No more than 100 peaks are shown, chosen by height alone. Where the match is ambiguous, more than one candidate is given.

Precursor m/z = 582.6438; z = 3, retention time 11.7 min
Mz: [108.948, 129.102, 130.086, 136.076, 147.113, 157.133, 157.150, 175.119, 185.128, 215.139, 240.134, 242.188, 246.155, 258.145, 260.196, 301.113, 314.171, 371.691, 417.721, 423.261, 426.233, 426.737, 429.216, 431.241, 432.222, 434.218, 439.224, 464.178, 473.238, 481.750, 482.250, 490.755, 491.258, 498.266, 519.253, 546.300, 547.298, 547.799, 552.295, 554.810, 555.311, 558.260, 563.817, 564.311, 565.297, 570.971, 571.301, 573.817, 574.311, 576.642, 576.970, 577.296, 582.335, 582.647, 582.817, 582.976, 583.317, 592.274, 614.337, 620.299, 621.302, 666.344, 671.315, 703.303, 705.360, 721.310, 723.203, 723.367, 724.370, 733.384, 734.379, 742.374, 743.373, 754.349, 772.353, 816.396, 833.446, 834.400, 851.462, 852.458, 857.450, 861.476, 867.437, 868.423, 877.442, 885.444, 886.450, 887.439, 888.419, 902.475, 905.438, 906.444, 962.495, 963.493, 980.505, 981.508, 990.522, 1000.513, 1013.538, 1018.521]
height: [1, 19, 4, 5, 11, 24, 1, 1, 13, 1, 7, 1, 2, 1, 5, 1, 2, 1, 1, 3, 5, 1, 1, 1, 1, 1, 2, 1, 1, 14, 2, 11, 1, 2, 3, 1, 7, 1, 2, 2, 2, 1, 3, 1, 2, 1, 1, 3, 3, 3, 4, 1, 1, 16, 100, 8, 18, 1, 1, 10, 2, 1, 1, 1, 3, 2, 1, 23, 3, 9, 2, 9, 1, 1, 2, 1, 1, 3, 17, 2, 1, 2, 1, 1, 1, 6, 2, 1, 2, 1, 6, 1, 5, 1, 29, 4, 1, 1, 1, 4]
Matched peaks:
175.119 → y1
246.155 → y2
432.222 → y4
519.253 → y5
620.299 → y6
733.384 → y7
861.476 → y8
431.241 → y8(2+)
671.315 → b5
772.353 → b6
885.444 → b7
1013.538 → b8
563.817 → b9(2+)
614.337 → b10(2+)
754.349 → b6-H2O
867.437 → b7-H2O
868.423 → b7-NH3
434.218 → b7-H2O(2+)
498.266 → b8-H2O(2+)
554.810 → b9-H2O(2+)
742.374 → b13-NH3(2+)
857.450 → a7
576.642 → prec-H2O(3+)
576.970 → prec-NH3(3+)
555.311 → b9-H2O(2+) iso1
621.302 → y6 iso1
886.450 → b7 iso1
Peptide call: QQREETLKLTSGEAR
Probability correct: 99%
Modified residues: none
Formula: C71H124N24O27
Error: +1.6 ppm
Cleavages seen: 9 of 14
Protein: ATP:guanido phosphotransferase (Amuc_0058, B2ULB5)
Residues: 47-61
Another precursor seems to contribute: AIEKGNEYLK/2 at m/z 582.82, with y1 147.113, b2 185.128, y2 260.196, b3 314.171, y3 423.261, y5 666.344, y6 723.367, y7 851.462, b8 905.438, y8 980.505, b9 1018.521

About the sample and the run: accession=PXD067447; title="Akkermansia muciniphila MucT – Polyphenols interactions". The sample analysed here came from Akkermansia muciniphila ATCC BAA-835. The sample: strain: MucT (ATCC BAA-835); material: cells; medium: basal medium; treatment: vehicle control; time: 12 h. Digested with trypsin. Fragment spectra were generated by HCD and measured on Orbitrap Exploris 480.